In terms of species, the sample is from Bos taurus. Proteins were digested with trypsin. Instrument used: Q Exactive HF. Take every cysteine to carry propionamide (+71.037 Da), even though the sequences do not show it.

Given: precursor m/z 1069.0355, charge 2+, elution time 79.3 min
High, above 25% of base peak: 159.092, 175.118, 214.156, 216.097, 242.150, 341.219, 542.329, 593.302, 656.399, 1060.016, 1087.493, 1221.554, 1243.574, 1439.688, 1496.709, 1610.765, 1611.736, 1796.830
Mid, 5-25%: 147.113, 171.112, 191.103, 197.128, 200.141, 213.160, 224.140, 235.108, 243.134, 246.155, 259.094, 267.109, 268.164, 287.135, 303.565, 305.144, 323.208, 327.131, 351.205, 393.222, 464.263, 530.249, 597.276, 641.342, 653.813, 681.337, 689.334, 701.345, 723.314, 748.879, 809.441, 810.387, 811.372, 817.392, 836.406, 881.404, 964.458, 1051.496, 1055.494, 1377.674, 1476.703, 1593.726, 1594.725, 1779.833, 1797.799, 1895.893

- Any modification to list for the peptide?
  Yes. To be listed: dioxidation on W13.

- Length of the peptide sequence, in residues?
  18 amino acid residues.

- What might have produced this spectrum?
  * QIVWNGPVGVFEW(+31.99)EAFAR (0.90)

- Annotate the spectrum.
  - 175.12: y1
- 246.16: y2
- 393.22: y3
- 464.26: y4
- 593.30: y5
- 811.37: y6
- 1087.49: y8
- 1243.57: y10
- 1439.69: y12
- 1496.71: y13
- 1610.77: y14
- 1796.83: y15
- 1895.89: y16
- 242.15: b2
- 341.22: b3
- 641.34: b5
- 1593.73: y14-NH3
- 1779.83: y15-NH3
- 224.14: b2-H2O
- 323.21: b3-H2O
- 681.34: b6-NH3
- 214.16: a2
- 1060.02: p-H2O(2+)
- 197.13: int. PV
- 213.16: int. IV
- 159.09: W immonium
- 1594.73: y14-NH3 13C

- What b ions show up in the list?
  b2, b3 and b5.

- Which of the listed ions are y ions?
  y1, y2, y3, y4, y5, y6, y8, y10, y12, y13, y14, y15 and y16.

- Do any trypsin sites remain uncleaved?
  No, none.

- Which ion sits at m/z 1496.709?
  It is y13 at m/z 1496.709: the last 13 residues (GPVGVFEWEAFAR), charge 1+.